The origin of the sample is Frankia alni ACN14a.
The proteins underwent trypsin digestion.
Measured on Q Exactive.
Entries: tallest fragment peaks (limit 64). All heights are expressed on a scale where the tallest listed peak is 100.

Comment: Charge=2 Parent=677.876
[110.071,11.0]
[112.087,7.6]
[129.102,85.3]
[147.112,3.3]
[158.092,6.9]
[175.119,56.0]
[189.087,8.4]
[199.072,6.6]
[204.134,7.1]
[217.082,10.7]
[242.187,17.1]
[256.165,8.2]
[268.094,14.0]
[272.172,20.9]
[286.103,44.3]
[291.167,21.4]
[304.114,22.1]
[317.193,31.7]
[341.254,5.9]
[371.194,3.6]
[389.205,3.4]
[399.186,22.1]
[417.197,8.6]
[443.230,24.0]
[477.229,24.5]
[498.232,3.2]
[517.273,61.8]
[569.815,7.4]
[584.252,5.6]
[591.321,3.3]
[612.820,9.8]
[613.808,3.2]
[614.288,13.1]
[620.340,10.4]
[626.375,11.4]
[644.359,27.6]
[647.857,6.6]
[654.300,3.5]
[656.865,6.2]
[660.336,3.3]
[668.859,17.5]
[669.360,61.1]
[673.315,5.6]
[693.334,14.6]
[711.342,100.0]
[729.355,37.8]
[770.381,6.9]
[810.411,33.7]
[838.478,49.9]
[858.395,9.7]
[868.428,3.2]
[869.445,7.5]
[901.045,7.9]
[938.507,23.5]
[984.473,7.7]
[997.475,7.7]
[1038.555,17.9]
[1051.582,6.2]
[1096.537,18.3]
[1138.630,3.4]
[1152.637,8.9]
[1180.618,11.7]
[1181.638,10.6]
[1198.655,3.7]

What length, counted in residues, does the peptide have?
The peptide has 12 residues.

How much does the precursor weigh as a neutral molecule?
1353.737 Da = 2 × (m/z − 1.00728).

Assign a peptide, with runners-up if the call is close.
IKVERPDAEAAR - 99%

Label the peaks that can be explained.
imm(R-NH3) (112.087), y1-NH3 (158.092), y1 (175.119), b2 (242.187), y3 (317.193), b3 (341.254), y8²⁺ (443.230), ERPD internal (498.232), y5 (517.273), y11-NH3²⁺ (612.820), y6-H2O (614.288), precursor-NH3²⁺ (669.360), y7-H2O (711.342), y7 (729.355), b7 (838.478), y8-NH3 (868.428), y9-NH3 (997.475), b9 (1038.555), y10-NH3 (1096.537)
Further peaks fit a co-eluting peptide: DTSLKVPHGESGK, 2+, precursor 677.85. Ions: y1 (147.112), y2 (204.134), b2 (217.082), y3 (291.167), b3 (304.114), b4 (417.197), y5 (477.229), b6 (644.359), y8 (810.411), y9 (938.507), y10 (1051.582)